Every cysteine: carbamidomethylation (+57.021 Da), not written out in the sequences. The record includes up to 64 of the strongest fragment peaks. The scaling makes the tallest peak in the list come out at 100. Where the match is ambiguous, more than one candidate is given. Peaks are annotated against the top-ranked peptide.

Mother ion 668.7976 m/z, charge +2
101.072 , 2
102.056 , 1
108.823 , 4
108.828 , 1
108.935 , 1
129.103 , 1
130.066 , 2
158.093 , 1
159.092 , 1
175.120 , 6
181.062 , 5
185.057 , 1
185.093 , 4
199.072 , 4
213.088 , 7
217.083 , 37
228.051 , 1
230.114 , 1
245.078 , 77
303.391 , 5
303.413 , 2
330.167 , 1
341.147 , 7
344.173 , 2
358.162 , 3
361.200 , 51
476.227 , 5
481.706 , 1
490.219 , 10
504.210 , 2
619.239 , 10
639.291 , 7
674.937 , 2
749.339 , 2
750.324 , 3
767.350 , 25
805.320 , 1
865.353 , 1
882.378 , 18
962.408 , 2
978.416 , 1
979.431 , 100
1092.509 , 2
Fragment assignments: 175.120 -> y1 +R, 361.200 -> y2 +W, 476.227 -> y3 +D, 639.291 -> y4 +Y, 767.350 -> y5 +Q, 882.378 -> y6 +D, 979.431 -> y7 +P, 490.219 -> y7^2, 1092.509 -> y8 +I, 245.078 -> b2 +DE, 358.162 -> b3 +I, 158.093 -> y1-NH3, 344.173 -> y2-NH3, 749.339 -> y5-H2O, 750.324 -> y5-NH3, 865.353 -> y6-NH3, 962.408 -> y7-NH3, 481.706 -> y7-NH3^2, 217.083 -> a2, 330.167 -> a3, 185.093 -> int. PD-CO, 213.088 -> int. PD, 341.147 -> int. PDQ, 504.210 -> int. PDQY, 619.239 -> int. PDQYD, 805.320 -> int. PDQYDW, 101.072 -> Imm-Q, 102.056 -> Imm-E, 159.092 -> Imm-W
Plausible peptides:
1. DEIPDQYDWR (prob. 0.99)
Mods: none | Formula: C59H81N15O21 | Calculated monoisotopic mass: 1335.5731 Da | Precursor error: +5.6 ppm | Intensity explained: 92% | Backbone bonds with an ion: 8 of 9

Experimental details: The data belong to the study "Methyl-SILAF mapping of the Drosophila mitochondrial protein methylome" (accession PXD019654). The sample was obtained from Drosophila melanogaster. The digest was prepared with trypsin. The technique used to fragment the peptides was HCD.